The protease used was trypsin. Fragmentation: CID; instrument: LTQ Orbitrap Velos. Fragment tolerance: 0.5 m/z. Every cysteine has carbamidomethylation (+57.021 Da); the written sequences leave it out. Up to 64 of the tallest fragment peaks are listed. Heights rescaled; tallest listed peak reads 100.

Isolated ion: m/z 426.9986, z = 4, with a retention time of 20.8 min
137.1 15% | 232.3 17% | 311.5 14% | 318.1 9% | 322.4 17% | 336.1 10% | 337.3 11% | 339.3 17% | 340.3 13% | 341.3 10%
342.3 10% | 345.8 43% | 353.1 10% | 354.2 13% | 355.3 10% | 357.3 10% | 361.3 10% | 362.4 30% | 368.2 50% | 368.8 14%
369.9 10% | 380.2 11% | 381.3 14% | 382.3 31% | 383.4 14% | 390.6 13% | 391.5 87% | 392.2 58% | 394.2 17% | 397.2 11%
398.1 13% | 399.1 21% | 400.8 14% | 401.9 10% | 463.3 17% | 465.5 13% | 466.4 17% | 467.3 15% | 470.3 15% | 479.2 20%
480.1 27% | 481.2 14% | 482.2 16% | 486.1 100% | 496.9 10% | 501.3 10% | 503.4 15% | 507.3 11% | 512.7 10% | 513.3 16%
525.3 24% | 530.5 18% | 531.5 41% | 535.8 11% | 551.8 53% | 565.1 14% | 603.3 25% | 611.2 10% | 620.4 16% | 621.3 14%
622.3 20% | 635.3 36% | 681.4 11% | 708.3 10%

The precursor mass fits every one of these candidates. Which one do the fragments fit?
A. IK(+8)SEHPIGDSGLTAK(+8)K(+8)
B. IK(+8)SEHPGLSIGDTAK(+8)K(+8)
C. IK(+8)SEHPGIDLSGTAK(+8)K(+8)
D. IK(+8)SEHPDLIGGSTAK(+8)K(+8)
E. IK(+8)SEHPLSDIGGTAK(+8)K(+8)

IK(+8)SEHPGLSIGDTAK(+8)K(+8), candidate B. Matches (b and y ions) = 16 for A, 20 for B, 15 for C, 15 for D and 18 for E.

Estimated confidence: very high, 99%
Peak assignments: y1-H2O+ = 137.1; b3+ = 337.3; y11+++ = 368.2; y4+ = 463.3; y14+++ = 486.1; y10++ = 503.4; y15+++ = 531.5; b10++ = 535.8; y11++ = 551.8; b5+ = 603.3; y12++ = 620.4; y6+ = 635.3